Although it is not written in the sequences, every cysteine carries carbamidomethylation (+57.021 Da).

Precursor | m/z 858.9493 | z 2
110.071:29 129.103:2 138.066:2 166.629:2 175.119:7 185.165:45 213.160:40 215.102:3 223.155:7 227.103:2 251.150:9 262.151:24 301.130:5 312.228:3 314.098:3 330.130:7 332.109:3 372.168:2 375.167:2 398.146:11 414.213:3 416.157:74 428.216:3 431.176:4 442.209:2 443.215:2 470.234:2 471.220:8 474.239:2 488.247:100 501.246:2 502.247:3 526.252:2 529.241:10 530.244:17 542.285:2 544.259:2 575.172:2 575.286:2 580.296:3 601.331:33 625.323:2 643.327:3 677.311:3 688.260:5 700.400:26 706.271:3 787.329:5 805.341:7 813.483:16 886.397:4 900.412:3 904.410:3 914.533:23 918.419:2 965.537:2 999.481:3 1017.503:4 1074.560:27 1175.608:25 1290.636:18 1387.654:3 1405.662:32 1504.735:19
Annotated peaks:
ion	m/z
y_1+ +R	175.119
y_2+ +S	262.151
y_4+ +PQ[+0.9840]	488.247
y_5+ +I	601.331
y_6+ +V	700.400
y_7+ +L	813.483
y_8+ +T	914.533
y_9+ +C	1074.560
y_10+ +T	1175.608
y_11+ +D	1290.636
y_12+ +D	1405.662
y_13+ +V	1504.735
b_2+ +LV	213.160
b_3+ +V	312.228
b_5+ +DD	542.285
b_6+ +T	643.327
b_8+ +CT	904.410
y_4-H2O+	470.234
y_4-NH3+	471.220
y_12-H2O+	1387.654
b_6-H2O+	625.323
b_8-H2O+	886.397
b_9-H2O+	999.481
a_2+	185.165
int(VD)	215.102
int(PQ[+0.9840])	227.103
int(DDT-H2O)	314.098
int(VDD)	330.130
int(DDT)	332.109
int(CTL)	375.167
int(VDDT)	431.176
int(CTLV)	474.239
Hits:
1. LVVDDTCTLVIPQ[+0.9840]SR (firm)
Mods: deamidation on Q13 | Theoretical neutral mass: 1715.8764 Da | Share of listed intensity explained: 68% | Observed mass: 1715.884 Da

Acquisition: The sample originates from Homo sapiens. Sample conditions: clinical group: histologically normal; time: adult; material: heart; extract: basic reversed-phase peptide fractionation; method: basic reversed-phase fractionation, LTQ Orbitrap Velos; fraction: 09. Enzyme used for proteolysis: trypsin. Precursor fragmentation: HCD.